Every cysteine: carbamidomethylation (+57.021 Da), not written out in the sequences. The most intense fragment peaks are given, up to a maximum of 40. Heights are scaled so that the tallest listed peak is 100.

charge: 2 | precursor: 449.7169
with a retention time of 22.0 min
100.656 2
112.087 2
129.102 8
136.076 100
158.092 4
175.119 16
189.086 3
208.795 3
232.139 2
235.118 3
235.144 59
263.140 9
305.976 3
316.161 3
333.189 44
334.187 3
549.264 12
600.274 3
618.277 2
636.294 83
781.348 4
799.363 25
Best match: VYSTDTGR
Confidence in the match: high
Runners-up: none close
Mods: none
Mass error: +0.0 ppm
Share of listed intensity explained: 94%
Bonds covered: 6 of 7
Protein: Lipopolysaccharide-responsive and beige-like anchor protein (LRBA, P50851)
Labelled peaks: immonium R-NH3 = 112.087, immonium Y = 136.076, y1-NH3 = 158.092, y1 = 175.119, ST internal = 189.086, y2 = 232.139, a2 = 235.144, b2 = 263.140, y3-NH3 = 316.161, y3 = 333.189, y5 = 549.264, y6-H2O = 618.277, y6 = 636.294, y7-H2O = 781.348, y7 = 799.363

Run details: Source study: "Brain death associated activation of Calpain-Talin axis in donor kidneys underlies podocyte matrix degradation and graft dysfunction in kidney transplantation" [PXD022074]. Species of origin: Homo sapiens. Conditions of this sample: run type: fraction series; material: kidney cortex biopsy, pooled; fraction: gel slice 01. The enzyme used for digestion was trypsin. Data were collected on Q Exactive HF.